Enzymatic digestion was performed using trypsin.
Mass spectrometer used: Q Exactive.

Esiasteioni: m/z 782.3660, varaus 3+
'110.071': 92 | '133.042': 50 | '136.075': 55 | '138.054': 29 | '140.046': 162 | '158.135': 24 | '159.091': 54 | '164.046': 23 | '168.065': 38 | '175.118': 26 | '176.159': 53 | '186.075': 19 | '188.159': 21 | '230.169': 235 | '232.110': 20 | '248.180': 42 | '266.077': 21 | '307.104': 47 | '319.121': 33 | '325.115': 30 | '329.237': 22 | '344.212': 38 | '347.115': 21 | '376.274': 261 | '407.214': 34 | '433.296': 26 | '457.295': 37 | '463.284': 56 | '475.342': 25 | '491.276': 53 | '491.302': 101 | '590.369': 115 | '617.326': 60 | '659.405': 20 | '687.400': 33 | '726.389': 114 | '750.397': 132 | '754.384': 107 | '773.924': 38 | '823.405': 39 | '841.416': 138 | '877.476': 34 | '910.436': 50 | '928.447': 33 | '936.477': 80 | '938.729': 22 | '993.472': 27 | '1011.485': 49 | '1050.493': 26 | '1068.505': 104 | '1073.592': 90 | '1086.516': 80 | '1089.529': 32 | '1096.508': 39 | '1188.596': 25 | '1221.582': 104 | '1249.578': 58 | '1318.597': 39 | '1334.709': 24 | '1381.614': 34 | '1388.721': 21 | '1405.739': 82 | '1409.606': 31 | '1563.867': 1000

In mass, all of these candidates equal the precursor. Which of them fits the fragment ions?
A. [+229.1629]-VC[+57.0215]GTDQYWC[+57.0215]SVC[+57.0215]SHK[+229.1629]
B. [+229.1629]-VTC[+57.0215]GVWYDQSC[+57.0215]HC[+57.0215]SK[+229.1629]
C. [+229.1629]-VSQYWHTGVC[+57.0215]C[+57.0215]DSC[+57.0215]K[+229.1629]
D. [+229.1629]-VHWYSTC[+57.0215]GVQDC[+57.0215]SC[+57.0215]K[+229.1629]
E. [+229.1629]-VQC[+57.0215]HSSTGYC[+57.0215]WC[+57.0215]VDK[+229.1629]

E - [+229.1629]-VQC[+57.0215]HSSTGYC[+57.0215]WC[+57.0215]VDK[+229.1629]. Matched b and y ions per candidate: 2 for A, 2 for B, 3 for C, 2 for D and 15 for E.

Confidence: 99%
Marked peaks: y1 376.274, whole tag 230.169, b5 841.416, y4 750.397, y3 590.369, a4 726.389, b4 754.384, b8-H2O 1068.505, a9 1221.582, y2 491.302, imm(H) 110.071, b8 1086.516, y5 936.477, b3 617.326, b9 1249.578, imm(Y) 136.075, imm(W) 159.091, imm(C(cam)) 133.042, b6-H2O 910.436, b7-H2O 1011.485, y6 1096.508, b5-H2O 823.405, b2 457.295, a10 1381.614, b6 928.447, b10 1409.606, b1 329.237